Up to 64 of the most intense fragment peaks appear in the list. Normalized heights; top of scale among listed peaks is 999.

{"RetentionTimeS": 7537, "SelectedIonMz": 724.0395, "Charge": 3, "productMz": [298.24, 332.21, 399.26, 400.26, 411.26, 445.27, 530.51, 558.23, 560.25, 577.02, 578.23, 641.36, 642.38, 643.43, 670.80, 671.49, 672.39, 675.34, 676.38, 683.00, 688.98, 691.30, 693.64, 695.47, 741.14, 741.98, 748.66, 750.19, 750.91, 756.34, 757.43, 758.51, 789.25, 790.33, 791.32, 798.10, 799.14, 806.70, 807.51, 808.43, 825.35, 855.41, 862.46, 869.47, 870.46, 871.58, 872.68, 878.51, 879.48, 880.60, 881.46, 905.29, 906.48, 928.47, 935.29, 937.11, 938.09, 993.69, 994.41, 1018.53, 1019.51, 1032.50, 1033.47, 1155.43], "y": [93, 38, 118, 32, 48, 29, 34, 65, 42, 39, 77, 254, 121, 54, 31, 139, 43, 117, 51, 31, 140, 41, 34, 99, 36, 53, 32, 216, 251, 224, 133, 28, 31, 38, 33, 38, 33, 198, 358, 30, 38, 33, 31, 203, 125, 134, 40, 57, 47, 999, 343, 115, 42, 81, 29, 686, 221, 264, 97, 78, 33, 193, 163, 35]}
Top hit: SPIIFIGTGEHIDDFEPFK(+8.01) (near certain)
Elemental formula: C96[13C]6H148N20[15N]2O30
Monoisotopic mass: 2169.0874 Da
Mass error: +4.3 ppm
Share of listed intensity explained: 48%
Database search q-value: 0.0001
From protein: Signal recognition particle subunit SRP54 (SRP54, P61011)
Protein positions: 268-286
Taxon: Homo sapiens
Neutral mass: 2169.097 Da
Order not shown by the fragments: S1-P2, G7-E10, F15-E16, P17-K19
Matched peaks:
- b3, 298.24
- y3, 399.26
- y3 iso1, 400.26
- b4, 411.26
- b5, 558.23
- b11²⁺, 577.02
- y9²⁺, 578.23
- b6 or y11²⁺, 671.49
- y5, 675.34
- y5 iso1, 676.38
- b14²⁺, 748.66
- y13²⁺, 750.19
- y6, 790.33
- y14²⁺, 806.70
- y15-H2O²⁺, 871.58
- y15²⁺, 880.60
- y7, 905.29
- y7 iso1, 906.48
- y16²⁺, 937.11
- y17²⁺, 993.69
- y8, 1018.53
- y8 iso1, 1019.51
- y9, 1155.43

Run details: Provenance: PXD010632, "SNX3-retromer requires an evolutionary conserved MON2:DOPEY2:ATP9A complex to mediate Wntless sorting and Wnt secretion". Sampled organism(s): Homo sapiens. The study identifies interaction partners of the retromer-associated sorting nexin SNX3 in human cells to understand how SNX3-retromer sorts the Wnt chaperone Wntless. GFP, GFP-SNX3 and GFP-SNX12 expressing RPE-1 cells were SILAC-labelled, immunoisolated with GFP traps, pooled and analysed together in one multiplexed LC-MS/MS dataset. The sample: strain: RPE-1; material: cell lysate; extract: GFP nanotrap immunoprecipitation; silac channels: GFP (light), GFP-SNX3 (medium), GFP-SNX12 (heavy). Proteolysis was carried out with trypsin. These are CID spectra acquired on LTQ Orbitrap Velos. The fragment scans are low resolution (about ±0.5 m/z).